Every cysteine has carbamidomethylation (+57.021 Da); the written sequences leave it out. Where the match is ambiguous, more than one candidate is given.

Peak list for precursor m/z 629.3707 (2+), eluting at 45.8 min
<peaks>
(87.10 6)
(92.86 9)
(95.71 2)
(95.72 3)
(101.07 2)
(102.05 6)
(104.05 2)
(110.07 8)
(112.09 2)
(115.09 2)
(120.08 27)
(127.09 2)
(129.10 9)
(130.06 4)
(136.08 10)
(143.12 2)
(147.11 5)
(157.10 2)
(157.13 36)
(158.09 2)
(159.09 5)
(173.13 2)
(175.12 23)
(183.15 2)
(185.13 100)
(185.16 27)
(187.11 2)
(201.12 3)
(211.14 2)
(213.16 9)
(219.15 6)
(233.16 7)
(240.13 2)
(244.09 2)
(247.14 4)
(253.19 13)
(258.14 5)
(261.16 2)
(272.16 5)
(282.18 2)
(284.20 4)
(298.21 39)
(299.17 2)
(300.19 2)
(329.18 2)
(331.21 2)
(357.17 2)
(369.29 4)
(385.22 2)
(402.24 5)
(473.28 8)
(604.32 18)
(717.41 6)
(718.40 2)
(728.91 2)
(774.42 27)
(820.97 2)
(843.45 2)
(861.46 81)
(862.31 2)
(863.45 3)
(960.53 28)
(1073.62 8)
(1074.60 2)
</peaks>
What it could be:
1. LALVSGLMAAGVR (confidence 0.99)
Elemental formula: C55H100N16O15S
Calculated monoisotopic mass: 1256.7275 Da
Error: -0.5 ppm
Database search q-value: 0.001
Fragment annotation:
<peaks>
(87.10 6) = ?
(92.86 9) = ?
(95.71 2) = ?
(95.72 3) = ?
(101.07 2) = ?
(102.05 6) = ?
(104.05 2) = imm. M
(110.07 8) = ?
(112.09 2) = imm. R-NH3
(115.09 2) = ?
(120.08 27) = ?
(127.09 2) = ?
(129.10 9) = internal GV-CO
(130.06 4) = ?
(136.08 10) = ?
(143.12 2) = ?
(147.11 5) = ?
(157.10 2) = internal GV
(157.13 36) = a2
(158.09 2) = y1-NH3
(159.09 5) = ?
(173.13 2) = ?
(175.12 23) = y1
(183.15 2) = ?
(185.13 100) = b2
(185.16 27) = internal LV-CO
(187.11 2) = internal VS
(201.12 3) = ?
(211.14 2) = ?
(213.16 9) = internal LV
(219.15 6) = ?
(233.16 7) = ?
(240.13 2) = internal SGL-H2O
(244.09 2) = ?
(247.14 4) = ?
(253.19 13) = ?
(258.14 5) = internal SGL
(261.16 2) = ?
(272.16 5) = ?
(282.18 2) = internal LVS-H2O
(284.20 4) = internal ALV
(298.21 39) = b3
(299.17 2) = internal AAGV
(300.19 2) = internal LVS
(329.18 2) = ?
(331.21 2) = y3
(357.17 2) = ?
(369.29 4) = ?
(385.22 2) = y4-NH3
(402.24 5) = y4
(473.28 8) = y5
(604.32 18) = y6
(717.41 6) = y7
(718.40 2) = ?
(728.91 2) = ?
(774.42 27) = y8
(820.97 2) = ?
(843.45 2) = y9-H2O
(861.46 81) = y9
(862.31 2) = ?
(863.45 3) = ?
(960.53 28) = y10
(1073.62 8) = y11
(1074.60 2) = ?
</peaks>

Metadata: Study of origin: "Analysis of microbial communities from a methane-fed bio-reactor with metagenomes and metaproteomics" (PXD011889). Digestion: trypsin. MS2 spectra: HCD, acquired on Q Exactive Plus.